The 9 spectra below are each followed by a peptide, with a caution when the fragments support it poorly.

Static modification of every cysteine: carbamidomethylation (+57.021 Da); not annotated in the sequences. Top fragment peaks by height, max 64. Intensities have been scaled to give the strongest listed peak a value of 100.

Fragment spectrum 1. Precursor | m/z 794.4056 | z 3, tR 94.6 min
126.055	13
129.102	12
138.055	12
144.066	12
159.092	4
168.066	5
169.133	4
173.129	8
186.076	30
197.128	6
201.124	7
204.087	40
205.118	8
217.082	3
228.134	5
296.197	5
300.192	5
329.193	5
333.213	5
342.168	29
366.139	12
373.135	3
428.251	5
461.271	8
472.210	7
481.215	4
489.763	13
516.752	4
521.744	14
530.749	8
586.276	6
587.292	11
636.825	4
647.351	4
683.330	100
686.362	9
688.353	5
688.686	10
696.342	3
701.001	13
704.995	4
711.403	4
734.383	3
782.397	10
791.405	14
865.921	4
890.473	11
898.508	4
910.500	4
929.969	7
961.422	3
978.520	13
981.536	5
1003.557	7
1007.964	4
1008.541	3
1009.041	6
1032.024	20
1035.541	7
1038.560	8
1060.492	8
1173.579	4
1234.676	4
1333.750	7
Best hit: TVVQPSVGAAAGPVVPPCPGR, carrying O-linked sugar of composition HexNAc1Hex1 (+365.132 Da) at an undetermined site
Assignment confidence: fairly confident, 90%
Fragment annotation:
126.055	13	unassigned
129.102	12	unassigned
138.055	12	HexNAc fragment oxonium
144.066	12	HexNAc fragment oxonium
159.092	4	unassigned
168.066	5	HexNAc-2H2O oxonium
169.133	4	PV-28 internal
173.129	8	a2
186.076	30	HexNAc-H2O oxonium
197.128	6	PV internal
201.124	7	b2
204.087	40	HexNAc oxonium
205.118	8	unassigned
217.082	3	unassigned
228.134	5	VQ internal
296.197	5	PVV internal
300.192	5	b3
329.193	5	y3
333.213	5	unassigned
342.168	29	y6^2
366.139	12	HexHexNAc oxonium
373.135	3	unassigned
428.251	5	b4
461.271	8	unassigned
472.210	7	unassigned
481.215	4	unassigned
489.763	13	y9^2
516.752	4	unassigned
521.744	14	unassigned
530.749	8	unassigned
586.276	6	y5
587.292	11	unassigned
636.825	4	unassigned
647.351	4	unassigned
683.330	100	y6
686.362	9	unassigned
688.353	5	unassigned
688.686	10	unassigned
696.342	3	unassigned
701.001	13	unassigned
704.995	4	unassigned
711.403	4	b7
734.383	3	unassigned
782.397	10	y7
791.405	14	unassigned
865.921	4	unassigned
890.473	11	unassigned
898.508	4	unassigned
910.500	4	b10
929.969	7	unassigned
961.422	3	unassigned
978.520	13	y9
981.536	5	b11
1003.557	7	unassigned
1007.964	4	unassigned
1008.541	3	Y0^2
1009.041	6	Y0^2 isotope
1032.024	20	unassigned
1035.541	7	y10
1038.560	8	b12
1060.492	8	unassigned
1173.579	4	unassigned
1234.676	4	b14
1333.750	7	b15

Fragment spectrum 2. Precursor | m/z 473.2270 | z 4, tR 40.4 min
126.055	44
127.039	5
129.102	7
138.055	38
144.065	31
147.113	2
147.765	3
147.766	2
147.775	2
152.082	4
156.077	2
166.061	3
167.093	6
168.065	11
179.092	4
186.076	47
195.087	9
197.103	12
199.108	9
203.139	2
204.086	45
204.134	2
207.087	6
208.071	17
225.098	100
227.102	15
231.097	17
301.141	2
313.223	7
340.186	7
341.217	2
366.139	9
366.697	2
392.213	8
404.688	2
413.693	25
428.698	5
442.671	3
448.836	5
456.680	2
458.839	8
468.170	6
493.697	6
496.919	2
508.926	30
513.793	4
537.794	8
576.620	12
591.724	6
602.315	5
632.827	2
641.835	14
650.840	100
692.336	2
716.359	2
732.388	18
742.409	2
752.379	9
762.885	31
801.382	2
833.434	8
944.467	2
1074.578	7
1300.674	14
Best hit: SHPELQTPKDSTGK with O-linked sugar of composition HexNAc1Hex1 (+365.132 Da); the site is not settled
Assignment confidence: fairly confident, 90%
Fragment annotation:
126.055	44	unassigned
127.039	5	unassigned
129.102	7	y1-18
138.055	38	HexNAc fragment oxonium
144.065	31	HexNAc fragment oxonium
147.113	2	y1
147.765	3	unassigned
147.766	2	unassigned
147.775	2	unassigned
152.082	4	unassigned
156.077	2	unassigned
166.061	3	unassigned
167.093	6	unassigned
168.065	11	HexNAc-2H2O oxonium
179.092	4	unassigned
186.076	47	HexNAc-H2O oxonium
195.087	9	unassigned
197.103	12	a2
199.108	9	TP internal
203.139	2	unassigned
204.086	45	HexNAc oxonium
204.134	2	y2
207.087	6	b2-18
208.071	17	unassigned
225.098	100	b2
227.102	15	PE internal
231.097	17	unassigned
301.141	2	unassigned
313.223	7	unassigned
340.186	7	PEL internal
341.217	2	unassigned
366.139	9	HexHexNAc oxonium
366.697	2	y7^2
392.213	8	y4
404.688	2	unassigned
413.693	25	unassigned
428.698	5	unassigned
442.671	3	unassigned
448.836	5	unassigned
456.680	2	unassigned
458.839	8	unassigned
468.170	6	unassigned
493.697	6	unassigned
496.919	2	unassigned
508.926	30	Y0^3
513.793	4	unassigned
537.794	8	y10^2
576.620	12	Y1^3
591.724	6	unassigned
602.315	5	y11^2
632.827	2	unassigned
641.835	14	y12-18^2
650.840	100	y12^2
692.336	2	b6
716.359	2	unassigned
732.388	18	y7
742.409	2	unassigned
752.379	9	unassigned
762.885	31	Y0^2
801.382	2	unassigned
833.434	8	y8
944.467	2	y9-17
1074.578	7	y10
1300.674	14	y12

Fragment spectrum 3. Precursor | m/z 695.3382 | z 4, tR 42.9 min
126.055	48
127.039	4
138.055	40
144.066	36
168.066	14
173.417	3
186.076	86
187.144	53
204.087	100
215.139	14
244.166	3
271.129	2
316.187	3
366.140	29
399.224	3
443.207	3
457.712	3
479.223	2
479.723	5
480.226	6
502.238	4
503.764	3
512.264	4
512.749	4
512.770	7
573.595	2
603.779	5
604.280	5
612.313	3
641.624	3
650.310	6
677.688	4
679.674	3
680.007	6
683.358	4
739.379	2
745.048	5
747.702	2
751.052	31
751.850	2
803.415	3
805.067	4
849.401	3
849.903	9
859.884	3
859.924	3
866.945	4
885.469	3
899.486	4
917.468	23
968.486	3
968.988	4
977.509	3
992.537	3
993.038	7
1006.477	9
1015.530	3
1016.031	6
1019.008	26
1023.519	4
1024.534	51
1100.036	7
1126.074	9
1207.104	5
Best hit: no reliable match

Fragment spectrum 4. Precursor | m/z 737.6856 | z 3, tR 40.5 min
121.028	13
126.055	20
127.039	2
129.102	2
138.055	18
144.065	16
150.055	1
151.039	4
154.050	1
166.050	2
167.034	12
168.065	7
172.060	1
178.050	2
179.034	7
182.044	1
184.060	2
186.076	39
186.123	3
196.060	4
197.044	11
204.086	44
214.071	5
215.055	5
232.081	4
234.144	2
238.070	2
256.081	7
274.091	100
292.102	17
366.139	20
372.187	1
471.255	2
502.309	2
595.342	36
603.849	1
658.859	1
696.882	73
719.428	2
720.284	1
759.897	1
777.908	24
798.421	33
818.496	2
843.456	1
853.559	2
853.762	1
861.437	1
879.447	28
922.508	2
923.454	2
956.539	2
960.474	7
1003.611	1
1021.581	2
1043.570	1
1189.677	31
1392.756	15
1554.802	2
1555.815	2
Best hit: GEGKVATTVISK, carrying O-linked sugar of composition HexNAc2Hex2NeuAc1 (+1021.360 Da) at an undetermined site
Assignment confidence: fairly confident, 90%
Fragment annotation:
121.028	13	unassigned
126.055	20	unassigned
127.039	2	unassigned
129.102	2	y1-18
138.055	18	HexNAc fragment oxonium
144.065	16	HexNAc fragment oxonium
150.055	1	unassigned
151.039	4	unassigned
154.050	1	unassigned
166.050	2	unassigned
167.034	12	unassigned
168.065	7	HexNAc-2H2O oxonium
172.060	1	unassigned
178.050	2	unassigned
179.034	7	unassigned
182.044	1	unassigned
184.060	2	unassigned
186.076	39	HexNAc-H2O oxonium
186.123	3	GK internal
196.060	4	unassigned
197.044	11	unassigned
204.086	44	HexNAc oxonium
214.071	5	unassigned
215.055	5	unassigned
232.081	4	unassigned
234.144	2	y2
238.070	2	unassigned
256.081	7	unassigned
274.091	100	NeuAc-H2O oxonium
292.102	17	NeuAc oxonium
366.139	20	HexHexNAc oxonium
372.187	1	b4
471.255	2	b5
502.309	2	y10^2
595.342	36	Y0^2
603.849	1	unassigned
658.859	1	unassigned
696.882	73	Y1^2
719.428	2	y7
720.284	1	unassigned
759.897	1	unassigned
777.908	24	unassigned
798.421	33	unassigned
818.496	2	y8
843.456	1	b9
853.559	2	unassigned
853.762	1	unassigned
861.437	1	unassigned
879.447	28	unassigned
922.508	2	unassigned
923.454	2	unassigned
956.539	2	b10
960.474	7	unassigned
1003.611	1	y10
1021.581	2	unassigned
1043.570	1	b11
1189.677	31	Y0
1392.756	15	Y1
1554.802	2	unassigned
1555.815	2	unassigned

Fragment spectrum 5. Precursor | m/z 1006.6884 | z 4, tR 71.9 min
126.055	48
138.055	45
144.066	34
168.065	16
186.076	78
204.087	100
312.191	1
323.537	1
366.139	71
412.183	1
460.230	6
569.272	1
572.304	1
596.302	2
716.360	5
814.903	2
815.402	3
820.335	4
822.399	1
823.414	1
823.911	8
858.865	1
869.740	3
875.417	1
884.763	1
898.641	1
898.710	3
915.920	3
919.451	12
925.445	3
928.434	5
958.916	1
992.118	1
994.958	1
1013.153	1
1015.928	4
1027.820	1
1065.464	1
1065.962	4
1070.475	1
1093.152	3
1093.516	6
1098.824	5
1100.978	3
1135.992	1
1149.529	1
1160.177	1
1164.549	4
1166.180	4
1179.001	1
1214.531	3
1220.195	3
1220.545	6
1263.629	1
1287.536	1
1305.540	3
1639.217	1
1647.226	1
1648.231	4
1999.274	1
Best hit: no reliable match

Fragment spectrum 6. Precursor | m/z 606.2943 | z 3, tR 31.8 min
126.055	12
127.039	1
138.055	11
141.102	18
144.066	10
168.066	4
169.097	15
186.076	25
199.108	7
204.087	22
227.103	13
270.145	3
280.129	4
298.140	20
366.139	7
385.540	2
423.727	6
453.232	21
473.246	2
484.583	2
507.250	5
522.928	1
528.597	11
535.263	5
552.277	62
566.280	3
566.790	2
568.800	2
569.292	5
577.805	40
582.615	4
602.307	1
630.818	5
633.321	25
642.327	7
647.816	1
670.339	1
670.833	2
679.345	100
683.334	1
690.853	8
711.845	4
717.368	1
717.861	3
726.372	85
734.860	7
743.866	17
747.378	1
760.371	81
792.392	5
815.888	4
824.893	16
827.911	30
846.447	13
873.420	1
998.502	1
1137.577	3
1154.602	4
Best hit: unassigned

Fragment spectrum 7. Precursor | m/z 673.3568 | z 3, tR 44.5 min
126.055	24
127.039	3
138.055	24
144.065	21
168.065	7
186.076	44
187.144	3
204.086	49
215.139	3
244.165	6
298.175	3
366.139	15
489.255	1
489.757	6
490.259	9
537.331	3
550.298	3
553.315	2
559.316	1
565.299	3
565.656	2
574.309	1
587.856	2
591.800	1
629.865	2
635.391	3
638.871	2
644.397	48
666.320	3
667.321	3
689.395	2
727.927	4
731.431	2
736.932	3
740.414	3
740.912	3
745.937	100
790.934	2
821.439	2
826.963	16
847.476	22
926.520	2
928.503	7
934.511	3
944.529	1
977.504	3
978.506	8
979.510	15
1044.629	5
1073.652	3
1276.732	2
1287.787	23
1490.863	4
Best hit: unassigned

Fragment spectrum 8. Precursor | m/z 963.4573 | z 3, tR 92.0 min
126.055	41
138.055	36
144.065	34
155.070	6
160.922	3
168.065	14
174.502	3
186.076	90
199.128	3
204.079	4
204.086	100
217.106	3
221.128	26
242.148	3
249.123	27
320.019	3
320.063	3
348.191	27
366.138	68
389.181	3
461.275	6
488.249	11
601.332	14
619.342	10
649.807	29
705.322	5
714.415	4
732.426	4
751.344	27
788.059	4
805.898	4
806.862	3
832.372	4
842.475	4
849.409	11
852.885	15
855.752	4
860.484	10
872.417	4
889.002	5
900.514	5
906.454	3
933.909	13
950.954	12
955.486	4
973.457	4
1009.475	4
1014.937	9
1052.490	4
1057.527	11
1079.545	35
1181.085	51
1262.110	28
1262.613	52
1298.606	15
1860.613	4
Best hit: none found

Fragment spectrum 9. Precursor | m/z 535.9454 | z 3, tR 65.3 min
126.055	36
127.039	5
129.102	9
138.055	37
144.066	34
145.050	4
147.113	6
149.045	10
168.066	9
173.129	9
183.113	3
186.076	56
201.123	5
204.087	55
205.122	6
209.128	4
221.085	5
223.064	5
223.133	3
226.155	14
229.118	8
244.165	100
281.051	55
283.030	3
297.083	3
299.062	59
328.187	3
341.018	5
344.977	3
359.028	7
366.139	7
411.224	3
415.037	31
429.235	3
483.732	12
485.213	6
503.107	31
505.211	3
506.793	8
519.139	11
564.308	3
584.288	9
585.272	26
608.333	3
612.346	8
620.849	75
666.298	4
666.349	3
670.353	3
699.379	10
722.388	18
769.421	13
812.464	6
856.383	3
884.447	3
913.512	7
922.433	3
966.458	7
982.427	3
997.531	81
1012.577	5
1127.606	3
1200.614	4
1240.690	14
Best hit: IDVTLSPRDPK with O-linked sugar of composition HexNAc1Hex1 (+365.132 Da) (unlocalised)
Assignment confidence: fairly confident, 90%
Fragment annotation:
126.055	36	unassigned
127.039	5	unassigned
129.102	9	y1-18
138.055	37	HexNAc fragment oxonium
144.066	34	HexNAc fragment oxonium
145.050	4	unassigned
147.113	6	y1
149.045	10	unassigned
168.066	9	HexNAc-2H2O oxonium
173.129	9	unassigned
183.113	3	unassigned
186.076	56	HexNAc-H2O oxonium
201.123	5	a2
204.087	55	HexNAc oxonium
205.122	6	unassigned
209.128	4	unassigned
221.085	5	unassigned
223.064	5	unassigned
223.133	3	unassigned
226.155	14	y2-18
229.118	8	b2
244.165	100	y2
281.051	55	unassigned
283.030	3	unassigned
297.083	3	unassigned
299.062	59	unassigned
328.187	3	b3
341.018	5	unassigned
344.977	3	unassigned
359.028	7	unassigned
366.139	7	HexHexNAc oxonium
411.224	3	b4-18
415.037	31	unassigned
429.235	3	b4
483.732	12	unassigned
485.213	6	unassigned
503.107	31	unassigned
505.211	3	unassigned
506.793	8	y9^2
519.139	11	unassigned
564.308	3	y10^2
584.288	9	unassigned
585.272	26	unassigned
608.333	3	unassigned
612.346	8	y5
620.849	75	Y0^2
666.298	4	unassigned
666.349	3	unassigned
670.353	3	unassigned
699.379	10	y6
722.388	18	Y1^2
769.421	13	unassigned
812.464	6	y7
856.383	3	unassigned
884.447	3	unassigned
913.512	7	y8
922.433	3	unassigned
966.458	7	unassigned
982.427	3	unassigned
997.531	81	b9
1012.577	5	y9
1127.606	3	y10
1200.614	4	unassigned
1240.690	14	Y0

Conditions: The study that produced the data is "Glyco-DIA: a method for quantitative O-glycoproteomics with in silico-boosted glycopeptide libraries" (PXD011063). The sample comes from Homo sapiens. The sample: material: serum; depletion: top 12 abundant proteins depleted; extract: Jacalin lectin enrichment (T/Tn glycopeptides), high-pH fractionated. Digestion of the proteins employed trypsin. Spectra from Orbitrap Fusion, fragmentation method HCD.